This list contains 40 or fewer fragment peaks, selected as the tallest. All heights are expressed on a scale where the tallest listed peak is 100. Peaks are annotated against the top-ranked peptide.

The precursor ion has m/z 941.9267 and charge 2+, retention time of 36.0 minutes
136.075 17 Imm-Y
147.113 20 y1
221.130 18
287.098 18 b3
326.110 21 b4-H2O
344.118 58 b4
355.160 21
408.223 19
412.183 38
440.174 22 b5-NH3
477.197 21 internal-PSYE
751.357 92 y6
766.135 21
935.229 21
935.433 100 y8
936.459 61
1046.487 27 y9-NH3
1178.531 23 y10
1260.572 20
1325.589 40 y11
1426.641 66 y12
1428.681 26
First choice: GDNGITFDQPSPSYEQK
Conf.: 99%
Other contenders: none in contention
Theoretical neutral mass: 1881.8381 Da | Error: +0.4 ppm | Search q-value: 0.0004 | Precursor neutral mass: 1881.839 Da | Residues the ladder does not order: G1-N3, D8-Q9, P10-S11, P12-Q16

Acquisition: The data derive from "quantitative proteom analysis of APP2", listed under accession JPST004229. Organism(s): Arabidopsis thaliana. The proteins underwent trypsin digestion. Tandem mass spectra were obtained on Orbitrap Exploris 480 by means of HCD fragmentation.